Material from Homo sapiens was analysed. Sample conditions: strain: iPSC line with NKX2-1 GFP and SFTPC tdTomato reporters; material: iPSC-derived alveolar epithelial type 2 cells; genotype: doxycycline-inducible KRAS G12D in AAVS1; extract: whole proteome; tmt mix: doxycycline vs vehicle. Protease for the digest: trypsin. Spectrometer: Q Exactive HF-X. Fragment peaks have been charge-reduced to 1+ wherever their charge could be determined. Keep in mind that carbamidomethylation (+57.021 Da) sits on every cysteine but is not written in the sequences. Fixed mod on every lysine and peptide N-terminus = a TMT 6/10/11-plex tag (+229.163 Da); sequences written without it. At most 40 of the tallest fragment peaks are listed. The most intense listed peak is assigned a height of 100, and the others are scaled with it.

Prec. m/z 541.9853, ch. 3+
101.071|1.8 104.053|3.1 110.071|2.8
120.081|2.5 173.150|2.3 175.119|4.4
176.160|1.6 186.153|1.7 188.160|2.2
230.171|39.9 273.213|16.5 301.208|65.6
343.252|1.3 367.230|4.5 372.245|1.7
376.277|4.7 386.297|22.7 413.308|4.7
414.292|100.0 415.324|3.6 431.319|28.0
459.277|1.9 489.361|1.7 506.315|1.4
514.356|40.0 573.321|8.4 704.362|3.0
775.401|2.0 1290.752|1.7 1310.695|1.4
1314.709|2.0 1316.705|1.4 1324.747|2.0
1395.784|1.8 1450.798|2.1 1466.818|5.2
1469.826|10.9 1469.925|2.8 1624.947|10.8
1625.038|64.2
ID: AASNMALGKFR
Match probability: 99%
Mods: only the fixed ones; Formula: C66[13C]8H124N18[15N]2O18S; Theoretical neutral mass: 1622.9332 Da; Precursor error: +0.5 ppm; Intensity explained: 31%; Bonds covered: 7 of 10; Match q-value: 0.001; Source protein: Serine/threonine-protein phosphatase 5 (PPP5C, P53041); Organism: Homo sapiens; Measured neutral mass: 1622.934 Da
Annotated peaks:
y1 175.119
b1 301.208
b2 372.245
b3 459.277
b4 573.321
b5 704.362
b6 775.401
a1 273.213
M immonium 104.053
F immonium 120.081
whole tag 230.171